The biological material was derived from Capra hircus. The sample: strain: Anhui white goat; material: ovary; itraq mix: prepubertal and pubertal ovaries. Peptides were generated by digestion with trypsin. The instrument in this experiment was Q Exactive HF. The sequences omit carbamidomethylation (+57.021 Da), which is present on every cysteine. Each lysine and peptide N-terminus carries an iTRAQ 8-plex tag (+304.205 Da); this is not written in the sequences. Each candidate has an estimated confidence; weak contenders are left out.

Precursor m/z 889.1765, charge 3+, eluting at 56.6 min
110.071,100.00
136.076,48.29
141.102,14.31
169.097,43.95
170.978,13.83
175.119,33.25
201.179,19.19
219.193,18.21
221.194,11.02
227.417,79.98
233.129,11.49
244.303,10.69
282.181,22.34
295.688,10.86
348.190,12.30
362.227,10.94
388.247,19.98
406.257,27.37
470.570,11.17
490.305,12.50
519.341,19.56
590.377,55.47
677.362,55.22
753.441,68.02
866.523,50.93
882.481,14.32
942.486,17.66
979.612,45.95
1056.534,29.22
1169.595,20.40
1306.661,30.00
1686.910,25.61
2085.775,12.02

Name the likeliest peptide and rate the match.
TLAYLLPAIVHINHQPYLER (99%)

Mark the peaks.
110.071 imm(H), 136.076 imm(Y), 141.102 PA-28 internal, 169.097 PA internal, 175.119 y1, 282.181 LPA internal, 348.190 LAY internal, 406.257 b1, 519.341 b2, 590.377 b3, 677.362 y5, 753.441 b4, 866.523 b5, 942.486 y7, 979.612 b6, 1056.534 y8, 1169.595 y9, 1306.661 y10, 1686.910 y14

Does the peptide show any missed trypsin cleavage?
No missed sites.

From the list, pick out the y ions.
y1, y5, y7, y8, y9, y10 and y14.

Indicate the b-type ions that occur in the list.
b1, b2, b3, b4, b5 and b6.

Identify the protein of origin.
RNA helicase (DDX17, A0A452FIP5), residues 222 to 241.